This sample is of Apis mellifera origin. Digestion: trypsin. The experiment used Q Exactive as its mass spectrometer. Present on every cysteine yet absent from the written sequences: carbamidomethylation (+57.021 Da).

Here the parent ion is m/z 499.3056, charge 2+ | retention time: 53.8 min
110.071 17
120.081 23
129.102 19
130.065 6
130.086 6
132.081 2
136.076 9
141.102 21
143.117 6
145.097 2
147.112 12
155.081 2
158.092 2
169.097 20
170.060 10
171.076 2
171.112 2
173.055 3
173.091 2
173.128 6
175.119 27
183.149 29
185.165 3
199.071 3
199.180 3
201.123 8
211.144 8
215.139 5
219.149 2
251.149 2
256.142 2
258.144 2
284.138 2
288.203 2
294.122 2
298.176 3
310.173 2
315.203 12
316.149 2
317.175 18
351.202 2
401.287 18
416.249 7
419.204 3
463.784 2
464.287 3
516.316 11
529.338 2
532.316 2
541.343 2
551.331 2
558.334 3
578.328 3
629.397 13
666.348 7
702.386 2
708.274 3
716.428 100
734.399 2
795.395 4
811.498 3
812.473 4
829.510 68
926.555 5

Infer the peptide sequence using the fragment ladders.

For the precursor at m/z 499.3056 in charge state 2+, the neutral mass is 996.597 Da.

The y-ion series, read from the C-terminus, with a start of 19.018 (water plus a proton):
y1 175.119: +156.101 = R
y2 288.203: +113.084 = L/I
y3 401.287: +113.084 = L/I
y4 516.316: +115.029 = D
y5 629.397: +113.081 = L/I
y6 716.428: +87.031 = S
y7 829.510: +113.082 = L/I
y8 926.555: +97.045 = P
Delta (MH+ - last y): 71.05 = A

Answer: the peptide is APLSLDLIR, with calculated mass 996.597 Da. Caveat: nothing in these steps tells L from I.

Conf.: near certain, 99%
Interpreted peaks: 175.119 [y1], 288.203 [y2], 401.287 [y3], 516.316 [y4], 629.397 [y5], 315.203 [y5 2+], 716.428 [y6], 829.510 [y7], 926.555 [y8], 463.784 [y8 2+], 169.097 [b2], 158.092 [y1-NH3], 811.498 [y7-H2O], 351.202 [b4-H2O], 464.287 [b5-H2O], 141.102 [a2], 173.128 [LS-CO internal], 183.149 [PL-CO internal], 201.123 [LS internal], 211.144 [PL internal], 298.176 [PLS internal], 316.149 [SLD internal]